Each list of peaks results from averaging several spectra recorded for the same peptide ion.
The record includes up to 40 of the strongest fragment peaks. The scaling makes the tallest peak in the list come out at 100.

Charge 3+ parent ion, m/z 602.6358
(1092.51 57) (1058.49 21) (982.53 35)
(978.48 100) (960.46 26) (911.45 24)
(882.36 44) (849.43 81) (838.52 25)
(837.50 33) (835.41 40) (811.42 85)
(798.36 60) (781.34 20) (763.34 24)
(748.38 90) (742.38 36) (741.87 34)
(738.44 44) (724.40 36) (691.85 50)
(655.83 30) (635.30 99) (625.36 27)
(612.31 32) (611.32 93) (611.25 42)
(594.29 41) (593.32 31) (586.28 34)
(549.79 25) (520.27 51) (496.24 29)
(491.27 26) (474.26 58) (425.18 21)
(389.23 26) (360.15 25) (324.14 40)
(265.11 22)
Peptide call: HWTADVN(deam)GISLHVAER, near certain
Formula: C79H120N24O25
Matched intensity: 38%
Fragment matches:
324.14: b2
425.18: b3
474.26: y4
491.27: y9++
593.32: y5-H2O
594.29: y5-NH3
611.25: b5
611.32: y5
612.31: y5 iso1
655.83: y12++
724.40: y6
741.87: y14++
742.38: y14++ iso1
811.42: y7
882.36: b8

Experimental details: Sample organism: Zea mays. The fragments were produced by CID.